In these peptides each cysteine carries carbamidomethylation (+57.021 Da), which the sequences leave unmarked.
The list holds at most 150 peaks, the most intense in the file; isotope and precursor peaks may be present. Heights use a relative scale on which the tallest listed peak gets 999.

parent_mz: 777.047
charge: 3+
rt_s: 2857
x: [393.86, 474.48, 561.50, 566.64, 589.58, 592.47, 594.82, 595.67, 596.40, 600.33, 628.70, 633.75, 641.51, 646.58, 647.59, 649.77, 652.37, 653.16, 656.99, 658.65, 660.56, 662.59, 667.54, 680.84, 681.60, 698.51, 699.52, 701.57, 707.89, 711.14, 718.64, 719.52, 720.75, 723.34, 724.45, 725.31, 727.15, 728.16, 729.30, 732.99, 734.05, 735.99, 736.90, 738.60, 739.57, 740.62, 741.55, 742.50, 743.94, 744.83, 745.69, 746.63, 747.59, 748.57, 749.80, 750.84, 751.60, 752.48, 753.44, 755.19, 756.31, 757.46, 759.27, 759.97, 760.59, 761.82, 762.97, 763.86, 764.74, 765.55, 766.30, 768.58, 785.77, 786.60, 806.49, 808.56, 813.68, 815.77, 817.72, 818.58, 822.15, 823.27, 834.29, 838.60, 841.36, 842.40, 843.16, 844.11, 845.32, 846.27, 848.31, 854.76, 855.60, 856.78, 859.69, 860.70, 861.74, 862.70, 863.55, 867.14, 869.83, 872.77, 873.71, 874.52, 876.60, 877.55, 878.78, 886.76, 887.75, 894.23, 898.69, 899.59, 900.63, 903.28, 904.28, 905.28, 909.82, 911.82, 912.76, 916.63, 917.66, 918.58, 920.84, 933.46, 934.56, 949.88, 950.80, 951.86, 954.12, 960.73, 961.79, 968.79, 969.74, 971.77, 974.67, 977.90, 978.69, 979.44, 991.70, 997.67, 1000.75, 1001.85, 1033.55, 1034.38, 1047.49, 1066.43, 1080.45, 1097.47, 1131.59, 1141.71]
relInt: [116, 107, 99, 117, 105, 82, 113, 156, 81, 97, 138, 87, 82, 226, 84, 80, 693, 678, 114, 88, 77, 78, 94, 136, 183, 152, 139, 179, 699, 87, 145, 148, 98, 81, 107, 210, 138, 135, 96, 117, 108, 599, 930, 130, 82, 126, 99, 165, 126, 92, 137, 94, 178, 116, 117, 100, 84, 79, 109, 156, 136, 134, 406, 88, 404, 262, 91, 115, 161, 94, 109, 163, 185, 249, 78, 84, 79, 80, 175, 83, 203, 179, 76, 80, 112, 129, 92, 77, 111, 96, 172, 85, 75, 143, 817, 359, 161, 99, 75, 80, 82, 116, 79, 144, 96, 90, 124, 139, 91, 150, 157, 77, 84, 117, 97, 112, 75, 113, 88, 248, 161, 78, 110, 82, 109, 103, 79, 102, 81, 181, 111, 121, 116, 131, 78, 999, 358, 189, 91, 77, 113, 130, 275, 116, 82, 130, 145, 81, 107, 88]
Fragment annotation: 747.59: y7, 876.60: y8 +E, 735.99: y15 2+, 785.77: y16 2+ +V, 960.73: y20 2+, 760.59: b9, 859.69: b10 +V, 916.63: b11 +G, 1141.71: b13 +PQ, 898.69: b11-H2O, 860.70: b10 13C, 899.59: b11-H2O 13C, 917.66: b11 13C
Matches:
* TGPPGPPGVVGPQGPTGETGPMGER	99%
Mods: none
Molecular formula: C99H157N29O34S
Monoisotopic mass: 2328.1168 Da
Matched intensity: 15%
Backbone bonds with an ion: 7 of 24
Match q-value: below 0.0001
Protein match: Collagen alpha-1(V) chain (Col5a1, Q9JI03)
Order not fixed by the main ion series: T1-G5, P6-V9, P12-Q13, G14-G17, T19-R25

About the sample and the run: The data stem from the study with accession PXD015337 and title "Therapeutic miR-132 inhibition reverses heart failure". The sample analysed here came from Rattus norvegicus. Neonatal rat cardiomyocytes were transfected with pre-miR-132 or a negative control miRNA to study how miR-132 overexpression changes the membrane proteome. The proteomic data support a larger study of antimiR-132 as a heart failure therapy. The sample: material: neonatal rat cardiomyocytes, membrane protein fraction. The digestion used trypsin. The measurements were made on Orbitrap Fusion Lumos. The fragment scans are low resolution (about ±0.5 m/z).